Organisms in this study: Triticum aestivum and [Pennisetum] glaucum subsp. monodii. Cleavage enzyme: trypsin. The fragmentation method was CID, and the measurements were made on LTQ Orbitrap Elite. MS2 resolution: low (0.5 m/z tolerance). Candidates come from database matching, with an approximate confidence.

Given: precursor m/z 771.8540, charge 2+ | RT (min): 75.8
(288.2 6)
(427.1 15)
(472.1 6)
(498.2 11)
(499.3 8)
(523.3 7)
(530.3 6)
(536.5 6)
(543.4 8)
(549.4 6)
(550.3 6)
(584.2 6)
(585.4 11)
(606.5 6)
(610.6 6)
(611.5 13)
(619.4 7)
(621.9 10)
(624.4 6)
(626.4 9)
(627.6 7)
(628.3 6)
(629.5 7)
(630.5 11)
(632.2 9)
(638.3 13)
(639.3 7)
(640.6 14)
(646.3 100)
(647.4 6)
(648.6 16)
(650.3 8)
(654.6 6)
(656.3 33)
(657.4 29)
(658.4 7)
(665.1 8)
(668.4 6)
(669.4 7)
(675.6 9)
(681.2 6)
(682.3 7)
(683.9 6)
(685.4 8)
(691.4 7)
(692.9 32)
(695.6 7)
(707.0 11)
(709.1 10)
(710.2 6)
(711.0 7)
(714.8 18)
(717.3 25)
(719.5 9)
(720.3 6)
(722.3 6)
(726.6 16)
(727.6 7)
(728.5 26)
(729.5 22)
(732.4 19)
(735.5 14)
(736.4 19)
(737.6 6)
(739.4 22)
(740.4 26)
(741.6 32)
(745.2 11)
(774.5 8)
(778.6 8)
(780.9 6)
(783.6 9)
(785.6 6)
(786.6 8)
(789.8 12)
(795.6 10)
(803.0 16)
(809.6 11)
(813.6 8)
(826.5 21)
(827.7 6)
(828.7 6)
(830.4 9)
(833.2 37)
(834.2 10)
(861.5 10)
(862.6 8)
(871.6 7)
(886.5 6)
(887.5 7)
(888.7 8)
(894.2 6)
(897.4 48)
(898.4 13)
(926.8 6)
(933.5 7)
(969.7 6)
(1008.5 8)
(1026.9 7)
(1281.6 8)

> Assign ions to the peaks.
646.3 -> y6; 717.3 -> y7; 887.5 -> y9; 692.9 -> y14 2+; 585.4 -> b5; 656.3 -> b6; 826.5 -> b8; 897.4 -> b9; 1281.6 -> b13; 638.3 -> b6-H2O; 639.3 -> b6-H2O M+1; 647.4 -> y6 M+1; 827.7 -> b8 M+1; 898.4 -> b9 M+1

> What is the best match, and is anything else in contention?
[+43.0058]-DAPEEALGAPTGESR
Confidence: 90%